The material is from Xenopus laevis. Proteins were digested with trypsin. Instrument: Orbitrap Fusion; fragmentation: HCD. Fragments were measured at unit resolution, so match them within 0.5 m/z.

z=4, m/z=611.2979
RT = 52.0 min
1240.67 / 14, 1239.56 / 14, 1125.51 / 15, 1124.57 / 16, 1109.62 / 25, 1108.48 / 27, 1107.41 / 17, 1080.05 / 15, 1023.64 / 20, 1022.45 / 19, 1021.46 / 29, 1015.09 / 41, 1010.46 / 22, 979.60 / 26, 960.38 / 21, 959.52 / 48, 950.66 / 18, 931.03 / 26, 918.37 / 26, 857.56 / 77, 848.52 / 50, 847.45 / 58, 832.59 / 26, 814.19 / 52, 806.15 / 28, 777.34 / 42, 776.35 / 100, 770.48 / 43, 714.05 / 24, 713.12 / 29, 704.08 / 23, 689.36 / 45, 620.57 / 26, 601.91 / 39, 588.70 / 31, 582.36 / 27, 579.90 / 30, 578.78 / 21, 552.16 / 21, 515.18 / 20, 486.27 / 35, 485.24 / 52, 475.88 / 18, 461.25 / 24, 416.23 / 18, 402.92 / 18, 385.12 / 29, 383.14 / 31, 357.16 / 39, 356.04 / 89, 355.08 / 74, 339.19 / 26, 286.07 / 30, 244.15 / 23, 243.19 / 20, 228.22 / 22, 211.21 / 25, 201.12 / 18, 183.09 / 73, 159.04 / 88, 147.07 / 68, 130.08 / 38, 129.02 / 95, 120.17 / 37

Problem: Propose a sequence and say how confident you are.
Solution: VSPIQGFSSNWDYEKNEWKK, 99%

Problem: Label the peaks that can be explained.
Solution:
120.17  F immonium
129.02  y1-H2O
147.07  y1
159.04  W immonium
461.25  y3
582.36  b6
620.57  y9^2+
770.48  y11^2+
806.15  b14^2+
814.19  y12^2+
832.59  y6
857.56  y13^2+
931.03  y14^2+
950.66  y15-H2O^2+
959.52  y15^2+
1023.64  y16^2+
1080.05  y17^2+
1124.57  y8
1239.56  y9

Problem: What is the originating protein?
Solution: Cytochrome c oxidase subunit 4 (XELAEV_18046381mg, A0A974H0J7), residues 155 to 174; the same sequence is also encoded elsewhere (other genes: 1).

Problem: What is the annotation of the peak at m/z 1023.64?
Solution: mz=1023.64; ion=y16^2+; description=the last 16 residues (QGFSSNWDYEKNEWKK), charge 2+

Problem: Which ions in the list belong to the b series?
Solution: b6 and b14.

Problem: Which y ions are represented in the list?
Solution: y1, y3, y6, y8, y9, y11, y12, y13, y14, y15, y16 and y17.